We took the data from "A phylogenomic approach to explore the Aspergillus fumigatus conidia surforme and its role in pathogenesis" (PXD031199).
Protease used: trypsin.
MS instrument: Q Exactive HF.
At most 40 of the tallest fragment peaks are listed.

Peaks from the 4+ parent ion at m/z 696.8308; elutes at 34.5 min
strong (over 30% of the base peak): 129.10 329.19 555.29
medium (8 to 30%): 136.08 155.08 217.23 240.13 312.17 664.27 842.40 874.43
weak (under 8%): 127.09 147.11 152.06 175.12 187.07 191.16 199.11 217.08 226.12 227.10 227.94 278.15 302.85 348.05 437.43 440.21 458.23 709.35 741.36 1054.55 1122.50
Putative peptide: [Acetyl]-ASEKPEDGHQPEKEGPAITADPEPGR, probability 0.90
PTMs: acetylation on the N-terminus; Mass error: -2.1 ppm; Matched intensity: 25%; Bonds covered: 5 of 25; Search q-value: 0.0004; Residues whose order the peaks leave open: A1-I18, A20-D21, P22-E23, P24-G25
What each peak is:
ion	m/z
internal-GP-CO	127.09
internal-GP	155.08
y1+	175.12
internal-EG	187.07
internal-QP	226.12
y5++	278.15
y3-NH3+	312.17
y3+	329.19
y7+	741.36
y8+	842.40